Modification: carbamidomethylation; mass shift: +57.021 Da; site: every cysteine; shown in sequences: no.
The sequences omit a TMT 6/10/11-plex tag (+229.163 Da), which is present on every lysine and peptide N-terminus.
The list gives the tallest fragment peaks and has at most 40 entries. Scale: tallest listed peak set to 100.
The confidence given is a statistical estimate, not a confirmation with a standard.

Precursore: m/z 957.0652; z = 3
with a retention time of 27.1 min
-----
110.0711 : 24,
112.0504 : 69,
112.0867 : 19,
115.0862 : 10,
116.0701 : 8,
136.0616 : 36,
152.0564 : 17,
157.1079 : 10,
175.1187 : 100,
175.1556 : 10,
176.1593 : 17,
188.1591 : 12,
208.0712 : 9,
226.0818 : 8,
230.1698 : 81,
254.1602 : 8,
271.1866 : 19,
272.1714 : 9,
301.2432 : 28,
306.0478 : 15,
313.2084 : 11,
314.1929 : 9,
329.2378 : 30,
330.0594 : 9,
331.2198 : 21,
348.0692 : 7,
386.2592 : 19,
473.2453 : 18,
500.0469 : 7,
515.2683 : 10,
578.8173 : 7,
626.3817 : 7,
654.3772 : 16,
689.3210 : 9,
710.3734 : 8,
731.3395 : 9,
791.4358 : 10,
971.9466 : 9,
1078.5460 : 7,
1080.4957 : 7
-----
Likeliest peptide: VGPGNHGTEGS(+79.97)GGERHSDTDS(+79.97)DRR (confidence 40%) / VGPGNHGTEGSGGERHS(+79.97)DTDS(+79.97)DRR (confidence 30%) / VGPGNHGT(+79.97)EGSGGERHSDTDS(+79.97)DRR (confidence 5%)
Too few site-determining ions to place the modification firmly.
Observed mass: 2868.174 Da
Labelled peaks (first sequence): 175.12 [y1]; 331.22 [y2]; 329.24 [b1]; 386.26 [b2]; 654.38 [b5]; 791.44 [b6]; 1078.55 [b9]; 157.11 [y1-H2O]; 313.21 [y2-H2O]; 314.19 [y2-NH3]; 515.27 [y4-H3PO4]; 731.34 [y6-H3PO4]; 971.95 [b18-H3PO4²⁺]; 301.24 [a1]; 626.38 [a5]; 110.07 [H immonium]; 112.09 [R-NH3 immonium]; 230.17 [cleaved tag]

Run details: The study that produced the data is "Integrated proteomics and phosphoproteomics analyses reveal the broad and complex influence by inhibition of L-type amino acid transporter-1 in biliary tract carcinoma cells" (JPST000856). The sample derives from Homo sapiens. Sample conditions: strain: KKU-100; material: biliary tract cancer cells; extract: IMAC phosphopeptide enrichment. Digestion protease: trypsin. Instrument used: Q Exactive.